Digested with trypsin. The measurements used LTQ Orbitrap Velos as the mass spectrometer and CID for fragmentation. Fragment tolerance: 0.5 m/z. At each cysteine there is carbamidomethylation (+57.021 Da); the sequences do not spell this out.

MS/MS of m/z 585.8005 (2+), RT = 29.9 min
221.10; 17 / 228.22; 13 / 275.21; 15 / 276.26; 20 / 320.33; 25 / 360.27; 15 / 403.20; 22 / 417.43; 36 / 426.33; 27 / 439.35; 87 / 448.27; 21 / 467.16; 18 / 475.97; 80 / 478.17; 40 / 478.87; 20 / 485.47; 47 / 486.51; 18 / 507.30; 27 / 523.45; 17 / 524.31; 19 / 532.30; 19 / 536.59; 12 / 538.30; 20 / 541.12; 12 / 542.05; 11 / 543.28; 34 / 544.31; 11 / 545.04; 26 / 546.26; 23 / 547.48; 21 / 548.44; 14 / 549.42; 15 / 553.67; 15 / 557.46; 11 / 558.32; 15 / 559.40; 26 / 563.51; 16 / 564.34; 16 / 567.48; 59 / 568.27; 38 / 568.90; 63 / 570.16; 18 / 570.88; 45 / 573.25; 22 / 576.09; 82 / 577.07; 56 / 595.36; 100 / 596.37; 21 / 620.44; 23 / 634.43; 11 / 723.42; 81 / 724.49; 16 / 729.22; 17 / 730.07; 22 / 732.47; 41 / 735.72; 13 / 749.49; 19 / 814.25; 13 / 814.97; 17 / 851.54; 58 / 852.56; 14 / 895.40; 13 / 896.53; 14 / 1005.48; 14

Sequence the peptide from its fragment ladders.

The 2+ precursor ion, m/z 585.8005, has neutral mass 1169.586 Da.

y-ion ladder, read starting at the C-terminus, from H2O plus a proton (19.018):
y2 276.26: +257.24 = tentatively A + W, or C(+57.02) + P, or E + K/Q, or R + T, order unknown
y3 439.35: +163.09 = Y
y4 538.30: +98.95 = V
y5 595.36: +57.06 = G
y6 723.42: +128.06 = K/Q
y7 851.54: +128.12 = K/Q
Remaining mass between the last y ion and MH+: 319.05 = tentatively R + Y, order unknown

Stepping through the b ions from the N-terminus, beginning from a proton (1.007):
b2 221.10: +220.09 = tentatively G + Y, order unknown
b3 320.33: +99.23 = V
b4 448.27: +127.94 = K/Q
b? 732.47: +284.20 = tentatively F + H, or H + M(+15.99), or K/Q + R, order unknown
From the last b ion to the whole peptide (MH+, less water): 420.11 = a gap that this step does not resolve

Putting the steps together: (220.09 Da)V(K/Q)(K/Q)GVY(257.24 Da). This is not a full sequence.

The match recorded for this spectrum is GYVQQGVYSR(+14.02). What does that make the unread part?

The gap of 220.09 is GY, calculated 220.085.
The gap of 257.24 is SR(+14.02), calculated 257.149.
Peptide mass: 1169.583 Da (calculated).

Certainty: secure
Annotation:
221.10 → b2
276.26 → y2
320.33 → b3
426.33 → y7++
439.35 → y3
448.27 → b4
475.97 → y8++
538.30 → y4
557.46 → y9++
558.32 → b5-H2O
559.40 → b5-NH3
595.36 → y5
596.37 → y5 iso1
723.42 → y6
724.49 → y6 iso1
732.47 → b7
851.54 → y7
852.56 → y7 iso1